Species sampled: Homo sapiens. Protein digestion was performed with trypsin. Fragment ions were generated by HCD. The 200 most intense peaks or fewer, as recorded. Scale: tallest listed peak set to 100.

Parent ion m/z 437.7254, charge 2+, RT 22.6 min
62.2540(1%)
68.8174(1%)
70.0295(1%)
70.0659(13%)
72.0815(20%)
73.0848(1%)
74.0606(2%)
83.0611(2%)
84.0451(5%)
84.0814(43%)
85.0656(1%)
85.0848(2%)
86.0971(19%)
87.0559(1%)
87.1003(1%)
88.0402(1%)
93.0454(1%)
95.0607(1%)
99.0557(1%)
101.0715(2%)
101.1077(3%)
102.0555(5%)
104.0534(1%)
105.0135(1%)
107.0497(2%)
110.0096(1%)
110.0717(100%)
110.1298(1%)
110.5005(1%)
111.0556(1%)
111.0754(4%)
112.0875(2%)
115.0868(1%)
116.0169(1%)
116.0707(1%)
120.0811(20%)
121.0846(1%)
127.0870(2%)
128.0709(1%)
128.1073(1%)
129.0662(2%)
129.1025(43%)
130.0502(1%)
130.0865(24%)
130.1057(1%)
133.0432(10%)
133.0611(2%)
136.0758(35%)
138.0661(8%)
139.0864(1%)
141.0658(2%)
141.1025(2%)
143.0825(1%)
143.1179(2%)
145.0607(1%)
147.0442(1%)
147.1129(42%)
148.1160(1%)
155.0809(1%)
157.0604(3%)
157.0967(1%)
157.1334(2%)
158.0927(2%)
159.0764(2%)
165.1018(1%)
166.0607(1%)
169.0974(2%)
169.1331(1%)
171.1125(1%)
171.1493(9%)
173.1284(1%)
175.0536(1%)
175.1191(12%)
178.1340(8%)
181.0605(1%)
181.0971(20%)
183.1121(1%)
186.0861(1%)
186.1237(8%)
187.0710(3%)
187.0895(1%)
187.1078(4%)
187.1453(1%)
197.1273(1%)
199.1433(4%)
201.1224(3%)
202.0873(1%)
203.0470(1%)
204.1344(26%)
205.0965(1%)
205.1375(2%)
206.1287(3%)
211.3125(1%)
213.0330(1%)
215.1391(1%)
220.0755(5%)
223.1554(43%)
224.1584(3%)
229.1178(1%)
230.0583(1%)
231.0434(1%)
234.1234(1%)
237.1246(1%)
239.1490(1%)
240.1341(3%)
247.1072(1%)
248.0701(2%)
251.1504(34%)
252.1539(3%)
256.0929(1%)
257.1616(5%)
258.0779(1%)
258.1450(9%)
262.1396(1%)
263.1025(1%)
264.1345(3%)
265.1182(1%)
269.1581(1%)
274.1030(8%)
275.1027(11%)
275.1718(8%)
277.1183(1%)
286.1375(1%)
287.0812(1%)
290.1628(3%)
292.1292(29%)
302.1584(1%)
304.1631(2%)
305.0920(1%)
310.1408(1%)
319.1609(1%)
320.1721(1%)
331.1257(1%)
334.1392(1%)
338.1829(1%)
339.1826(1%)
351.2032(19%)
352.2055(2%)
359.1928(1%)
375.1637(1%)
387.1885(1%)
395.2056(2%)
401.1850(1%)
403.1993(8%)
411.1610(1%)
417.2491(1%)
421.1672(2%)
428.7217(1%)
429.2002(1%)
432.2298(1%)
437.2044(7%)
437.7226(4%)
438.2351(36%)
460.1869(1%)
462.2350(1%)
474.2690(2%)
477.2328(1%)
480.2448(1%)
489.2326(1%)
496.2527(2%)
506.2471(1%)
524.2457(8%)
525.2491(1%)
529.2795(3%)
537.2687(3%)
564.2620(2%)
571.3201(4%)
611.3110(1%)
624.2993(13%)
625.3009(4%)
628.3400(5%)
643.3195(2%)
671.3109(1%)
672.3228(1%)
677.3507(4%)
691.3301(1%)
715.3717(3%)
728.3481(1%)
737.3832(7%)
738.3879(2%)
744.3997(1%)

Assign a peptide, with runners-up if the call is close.
HLSGEFGK [99%]

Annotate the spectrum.
m/z 147.1129: y1
m/z 204.1344: y2
m/z 351.2032: y3
m/z 480.2448: y4
m/z 537.2687: y5
m/z 624.2993: y6
m/z 737.3832: y7
m/z 251.1504: b2
m/z 338.1829: b3
m/z 395.2056: b4
m/z 524.2457: b5
m/z 671.3109: b6
m/z 129.1025: y1-H2O
m/z 130.0865: y1-NH3
m/z 186.1237: y2-H2O
m/z 187.1078: y2-NH3
m/z 462.2350: y4-H2O
m/z 320.1721: b3-H2O
m/z 223.1554: a2
m/z 496.2527: a5
m/z 643.3195: a6
m/z 428.7217: p-H2O++
m/z 437.7226: p++
m/z 145.0607: internal-SG
m/z 159.0764: internal-GE-CO
m/z 173.1284: internal-LS-CO
m/z 183.1121: internal-LS-H2O
m/z 187.0710: internal-GE
m/z 201.1224: internal-LS
m/z 205.0965: internal-FG
m/z 240.1341: internal-LSG-H2O
m/z 256.0929: internal-SGE-H2O
m/z 258.1450: internal-LSG
m/z 274.1030: internal-SGE
m/z 277.1183: internal-EF
m/z 334.1392: internal-GEF
m/z 387.1885: internal-LSGE
m/z 84.0451: immonium E-H2O
m/z 84.0814: immonium K-NH3
m/z 86.0971: immonium L/I
m/z 101.1077: immonium K
m/z 102.0555: immonium E
m/z 110.0717: immonium H
m/z 120.0811: immonium F
m/z 85.0848: immonium K-NH3 isotope
m/z 87.1003: immonium L/I isotope
m/z 121.0846: immonium F isotope
m/z 130.1057: y1-H2O isotope
m/z 148.1160: y1 isotope
m/z 205.1375: y2 isotope
m/z 224.1584: a2 isotope
m/z 252.1539: b2 isotope
m/z 352.2055: y3 isotope
m/z 525.2491: b5 isotope
m/z 625.3009: y6 isotope
m/z 738.3879: y7 isotope

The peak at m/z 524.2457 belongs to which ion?
The signal at m/z 524.2457 is annotated b5: the first 5 residues (HLSGE), charge 1+.

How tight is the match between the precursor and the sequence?
The calculated value is m/z 437.7245, and the resulting error is +2.0 ppm.